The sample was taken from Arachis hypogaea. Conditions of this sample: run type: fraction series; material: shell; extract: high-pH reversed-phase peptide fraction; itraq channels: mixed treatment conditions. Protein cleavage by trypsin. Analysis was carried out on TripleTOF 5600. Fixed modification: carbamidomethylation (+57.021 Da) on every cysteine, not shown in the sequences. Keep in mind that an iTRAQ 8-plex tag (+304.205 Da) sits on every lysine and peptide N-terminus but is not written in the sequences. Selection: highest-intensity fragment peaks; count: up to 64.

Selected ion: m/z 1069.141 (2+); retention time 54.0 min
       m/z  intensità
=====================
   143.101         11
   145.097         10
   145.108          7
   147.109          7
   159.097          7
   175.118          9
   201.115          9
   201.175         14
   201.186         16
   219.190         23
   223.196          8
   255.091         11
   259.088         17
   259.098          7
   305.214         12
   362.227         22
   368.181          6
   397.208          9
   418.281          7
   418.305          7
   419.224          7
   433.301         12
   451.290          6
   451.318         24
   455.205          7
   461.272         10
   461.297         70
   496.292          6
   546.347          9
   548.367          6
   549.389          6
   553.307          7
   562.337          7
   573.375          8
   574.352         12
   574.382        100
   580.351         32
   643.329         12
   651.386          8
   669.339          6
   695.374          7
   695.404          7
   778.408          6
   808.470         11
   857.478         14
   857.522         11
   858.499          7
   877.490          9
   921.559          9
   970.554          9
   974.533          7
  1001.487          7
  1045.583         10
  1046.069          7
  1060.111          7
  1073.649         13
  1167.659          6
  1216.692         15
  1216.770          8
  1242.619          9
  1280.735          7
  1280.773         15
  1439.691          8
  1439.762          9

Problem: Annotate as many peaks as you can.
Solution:
y1 +K 451.32
y2 +E 580.35
y4 +ID 808.47
y5 +I 921.56
y8 +LVF 1280.77
b2 +GV 461.30
b3 +I 574.38
a2 433.30
internal IPAD 397.21
cleaved tag 305.21

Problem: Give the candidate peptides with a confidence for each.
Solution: GVIPADLVFIIDEK
Conf.: 0.99

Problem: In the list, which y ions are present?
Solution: y1, y2, y4, y5 and y8.

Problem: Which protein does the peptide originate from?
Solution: J domain-containing protein (Ahy_A02g006731, A0A445EB96), residues 227 to 240.